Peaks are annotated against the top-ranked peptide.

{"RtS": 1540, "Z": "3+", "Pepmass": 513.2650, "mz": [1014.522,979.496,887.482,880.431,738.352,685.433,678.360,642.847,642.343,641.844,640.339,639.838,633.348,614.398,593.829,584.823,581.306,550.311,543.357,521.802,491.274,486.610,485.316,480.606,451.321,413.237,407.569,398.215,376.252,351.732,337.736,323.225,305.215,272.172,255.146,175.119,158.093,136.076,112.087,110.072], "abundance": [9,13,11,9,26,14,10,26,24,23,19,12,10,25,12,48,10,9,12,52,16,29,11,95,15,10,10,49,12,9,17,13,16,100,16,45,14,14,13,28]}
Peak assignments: 175.119 y1, 272.172 y2, 351.732 b4^2, 521.802 b7^2, 550.311 b8^2, 158.093 y1-17, 255.146 y2-17, 398.215 y4-98, 738.352 y7-98, 880.431 y9-98, 979.496 y10-98, 543.357 b2-17, 614.398 b3-17, 685.433 b4-17, 584.823 b9-98^2, 633.348 b10-98^2, 480.606 p-98^3, 112.087 imm. R-17, 305.215 intact tag
Match: (tmtpro)-RVAAPQDGS(ph)PR - 99%
Modifications: a TMTpro tag on the N-terminus and phosphorylation on S9
Theoretical neutral mass: 1536.7734 Da
Matched intensity: 63%
Cleavages seen: 5 of 10
Organism: Homo sapiens
Neutral mass: 1536.773 Da
Stretches of unproven order: R1-A4, P5-D7

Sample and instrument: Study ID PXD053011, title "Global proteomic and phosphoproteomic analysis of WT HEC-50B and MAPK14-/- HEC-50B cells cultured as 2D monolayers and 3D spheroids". The sample material stems from Homo sapiens. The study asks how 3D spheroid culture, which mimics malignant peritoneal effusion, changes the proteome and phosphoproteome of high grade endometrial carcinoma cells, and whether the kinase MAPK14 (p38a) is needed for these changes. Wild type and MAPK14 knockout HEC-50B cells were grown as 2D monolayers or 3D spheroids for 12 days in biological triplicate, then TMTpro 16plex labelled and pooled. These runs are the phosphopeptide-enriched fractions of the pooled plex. Sample conditions: strain: HEC-50B; material: cells; time: 12 days culture; extract: phosphopeptides (Fe-NTA enrichment); mixed conditions: wild type and MAPK14 knockout, 2D monolayer and 3D spheroid; fraction: 3. Proteins were subjected to digestion with trypsin. Fragmentation by HCD; spectra measured on Orbitrap Exploris 480.